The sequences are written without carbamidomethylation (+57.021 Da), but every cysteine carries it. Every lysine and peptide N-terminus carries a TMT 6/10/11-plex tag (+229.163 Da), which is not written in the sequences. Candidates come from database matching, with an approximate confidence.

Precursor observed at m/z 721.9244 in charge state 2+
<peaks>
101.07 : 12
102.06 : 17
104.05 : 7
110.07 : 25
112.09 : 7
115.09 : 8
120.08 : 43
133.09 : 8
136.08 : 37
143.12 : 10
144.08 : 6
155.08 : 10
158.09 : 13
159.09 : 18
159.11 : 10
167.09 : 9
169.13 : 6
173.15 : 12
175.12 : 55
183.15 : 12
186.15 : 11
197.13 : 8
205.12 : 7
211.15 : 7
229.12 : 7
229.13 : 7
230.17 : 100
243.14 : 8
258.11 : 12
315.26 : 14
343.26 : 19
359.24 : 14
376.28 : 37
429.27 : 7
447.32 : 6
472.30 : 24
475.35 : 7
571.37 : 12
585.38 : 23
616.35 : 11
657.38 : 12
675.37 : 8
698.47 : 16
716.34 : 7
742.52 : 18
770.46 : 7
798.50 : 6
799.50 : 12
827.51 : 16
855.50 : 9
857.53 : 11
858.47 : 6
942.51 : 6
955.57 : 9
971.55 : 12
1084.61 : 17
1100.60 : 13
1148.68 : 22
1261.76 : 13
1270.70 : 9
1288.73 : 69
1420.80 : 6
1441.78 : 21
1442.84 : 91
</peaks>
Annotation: 175.12 y1 | 359.24 y3 | 616.35 y5 | 858.47 y7 | 971.55 y8 | 1100.60 y9 | 343.26 b1 | 472.30 b2 | 585.38 b3 | 698.47 b4 | 827.51 b5 | 955.57 b6 | 1084.61 b7 | 158.09 y1-NH3 | 229.13 y2-NH3 | 315.26 a1 | 1442.84 parent | 101.07 imm(Q) | 102.06 imm(E) | 112.09 imm(R-NH3) | 230.17 whole tag
Top candidate: LELIEQEIAR
Match confidence: firm
Modifications: only the fixed ones; Elemental formula: C61[13C]4H112N15[15N]O20; Calculated mass: 1441.8343 Da; Mass error: -0.1 ppm; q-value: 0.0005; Protein: Chaperone protein ClpB (clpB1, Q0K9H5); Organism: Cupriavidus necator

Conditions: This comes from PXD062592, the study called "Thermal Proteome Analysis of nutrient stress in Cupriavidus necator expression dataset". The sample was sourced from Cupriavidus necator H16. Sample conditions: strain: H16; material: cells. The enzyme used for digestion was trypsin. Instrument of acquisition: Q Exactive. Multiply charged fragments may be listed at their singly charged m/z, since the data were charge-deconvoluted.